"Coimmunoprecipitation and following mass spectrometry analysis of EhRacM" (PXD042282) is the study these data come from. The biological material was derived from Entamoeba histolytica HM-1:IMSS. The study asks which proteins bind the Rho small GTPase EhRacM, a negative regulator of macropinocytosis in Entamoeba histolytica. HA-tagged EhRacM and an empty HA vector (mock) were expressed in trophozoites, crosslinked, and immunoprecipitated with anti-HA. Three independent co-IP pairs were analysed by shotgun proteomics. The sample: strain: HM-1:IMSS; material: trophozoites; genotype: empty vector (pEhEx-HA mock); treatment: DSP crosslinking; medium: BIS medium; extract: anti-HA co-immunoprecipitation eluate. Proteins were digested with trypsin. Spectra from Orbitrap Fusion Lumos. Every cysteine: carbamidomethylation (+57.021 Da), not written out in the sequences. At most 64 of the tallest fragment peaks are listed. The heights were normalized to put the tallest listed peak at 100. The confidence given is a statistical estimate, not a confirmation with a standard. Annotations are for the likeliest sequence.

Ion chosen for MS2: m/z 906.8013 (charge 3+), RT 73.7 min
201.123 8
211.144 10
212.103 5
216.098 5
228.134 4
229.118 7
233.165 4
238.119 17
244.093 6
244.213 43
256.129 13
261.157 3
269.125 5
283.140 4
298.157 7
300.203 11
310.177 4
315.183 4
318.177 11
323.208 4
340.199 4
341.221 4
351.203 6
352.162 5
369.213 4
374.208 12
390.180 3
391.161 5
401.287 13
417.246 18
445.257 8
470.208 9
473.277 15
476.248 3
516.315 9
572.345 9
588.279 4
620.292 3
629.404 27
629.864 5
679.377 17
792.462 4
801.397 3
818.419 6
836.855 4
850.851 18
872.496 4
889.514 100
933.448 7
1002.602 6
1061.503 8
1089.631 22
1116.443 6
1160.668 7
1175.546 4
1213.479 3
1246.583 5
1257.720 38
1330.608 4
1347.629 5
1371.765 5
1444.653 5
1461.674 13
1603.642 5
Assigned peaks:
201.123 int(SI)
211.144 int(IP)
212.103 int(NP)
216.098 int(TN)
229.118 int(ID)
238.119 int(PAS-H2O)
244.093 int(NE)
256.129 int(PAS)
261.157 y2
283.140 int(NPA)
298.157 b2-NH3
315.183 b2
318.177 y3
369.213 int(PASI)
374.208 int(PIY)
391.161 int(NEF)
417.246 y4
445.257 y8++
473.277 int(PIYV)
516.315 y5
572.345 int(PIYVV)
588.279 b10++
679.377 y6
792.462 y7
801.397 b6-NH3
818.419 b6
872.496 y8-NH3
889.514 y8
933.448 b7
1002.602 y9
1061.503 b9
1089.631 y10
1160.668 y11
1175.546 b10
1246.583 b11
1257.720 y12
1330.608 b12-NH3
1347.629 b12
1371.765 y13
1444.653 b13-NH3
1461.674 b13
Match: WKNEFIDGANATNPASIPIYVVGNK [near certain, 99%]
Modified residues: none; Precursor mass error: +0.3 ppm; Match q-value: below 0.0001; Protein: Ras-related protein Rab-7b (EHI_082070, A0A8U0WNY7); Protein positions: 101-125; Protein's organism: Entamoeba histolytica; Precursor neutral mass: 2717.382 Da